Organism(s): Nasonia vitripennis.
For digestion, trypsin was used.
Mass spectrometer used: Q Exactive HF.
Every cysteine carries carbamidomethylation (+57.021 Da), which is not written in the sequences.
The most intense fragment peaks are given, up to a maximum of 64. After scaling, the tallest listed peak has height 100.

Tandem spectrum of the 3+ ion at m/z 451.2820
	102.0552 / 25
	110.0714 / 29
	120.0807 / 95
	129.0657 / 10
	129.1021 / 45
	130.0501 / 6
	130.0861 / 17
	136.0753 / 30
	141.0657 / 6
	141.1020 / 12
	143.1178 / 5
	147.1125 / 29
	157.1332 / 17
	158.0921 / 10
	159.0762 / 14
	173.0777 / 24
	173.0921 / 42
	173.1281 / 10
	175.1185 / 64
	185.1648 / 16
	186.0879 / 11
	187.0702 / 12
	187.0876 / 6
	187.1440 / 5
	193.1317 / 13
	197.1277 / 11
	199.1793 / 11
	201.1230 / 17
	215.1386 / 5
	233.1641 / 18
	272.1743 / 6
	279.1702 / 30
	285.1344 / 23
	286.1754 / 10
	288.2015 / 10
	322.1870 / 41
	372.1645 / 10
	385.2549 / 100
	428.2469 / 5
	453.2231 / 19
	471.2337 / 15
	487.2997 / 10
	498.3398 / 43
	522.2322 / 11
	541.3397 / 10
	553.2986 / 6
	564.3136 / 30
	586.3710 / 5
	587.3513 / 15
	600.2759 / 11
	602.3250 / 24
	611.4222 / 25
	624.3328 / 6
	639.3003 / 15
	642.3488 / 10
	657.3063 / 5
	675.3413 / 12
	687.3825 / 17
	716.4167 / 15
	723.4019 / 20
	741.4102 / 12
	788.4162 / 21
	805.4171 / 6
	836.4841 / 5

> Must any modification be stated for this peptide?
No, there is none to report.

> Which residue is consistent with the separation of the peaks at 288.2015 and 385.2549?
The difference is 97.0534, which corresponds to proline (P), residue mass 97.0528.

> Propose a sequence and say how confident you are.
EALKEAVILPLR
How sure: almost certain
Close rivals: n/a

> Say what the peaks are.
{"102.0552": "a1", "158.0921": "y1-NH3", "173.0921": "a2", "175.1185": "y1", "193.1317": "y3++", "286.1754": "a3", "288.2015": "y2", "385.2549": "y3", "428.2469": "internal-KEAV", "498.3398": "y4", "553.2986": "b5-H2O", "611.4222": "y5", "624.3328": "b6-H2O", "642.3488": "b6", "723.4019": "b7-H2O", "741.4102": "b7", "836.4841": "b8-H2O"}